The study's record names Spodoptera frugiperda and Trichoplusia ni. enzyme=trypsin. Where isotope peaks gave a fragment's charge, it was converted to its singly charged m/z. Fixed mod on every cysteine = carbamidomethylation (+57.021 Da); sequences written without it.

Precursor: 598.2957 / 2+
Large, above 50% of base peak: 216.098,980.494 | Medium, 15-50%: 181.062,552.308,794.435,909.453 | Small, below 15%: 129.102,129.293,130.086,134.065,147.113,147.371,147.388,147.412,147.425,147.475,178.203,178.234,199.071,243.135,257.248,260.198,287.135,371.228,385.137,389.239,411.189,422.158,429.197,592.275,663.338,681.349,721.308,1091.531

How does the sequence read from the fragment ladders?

Precursor (2+) at m/z 598.2957: neutral mass 1194.577 Da.

y ions: C-terminus first, starting mass water plus a proton (19.018):
y1 147.113: +128.095 = K
y2 260.198: +113.085 = L/I
y3 389.239: +129.041 = E
y4 552.308: +163.069 = Y
y5 681.349: +129.041 = E
y6 794.435: +113.086 = L/I
y7 909.453: +115.018 = D
y8 980.494: +71.041 = A
MH+ - last y ion: 215.09 = possibly N + T, or Q + S (order not shown)

The b series goes from the N-terminus, and its starting value is a proton (1.007):
b2 216.098: +215.091 = possibly N + T, or Q + S (order not shown)
b3 287.135: +71.037 = A

The steps fix {215.091}ADLEYELK, where a mass stands for residues that they leave open. I and L are not distinguished.

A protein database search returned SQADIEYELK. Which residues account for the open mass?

- SQ: calculated 215.091, observed 215.091
Total: 1194.577 Da calculated, 1194.577 Da from the precursor.

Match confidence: very high, 99%
Fragment matches: {"129.102": "y1-H2O", "130.086": "y1-NH3", "147.113": "y1", "199.071": "b2-NH3", "216.098": "b2", "243.135": "internal IE", "260.198": "y2", "287.135": "b3", "371.228": "y3-H2O", "385.137": "b4-NH3", "389.239": "y3", "422.158": "internal EYE", "429.197": "internal ADIE", "552.308": "y4", "663.338": "y5-H2O", "681.349": "y5", "794.435": "y6", "909.453": "y7", "980.494": "y8", "1091.531": "y9-NH3"}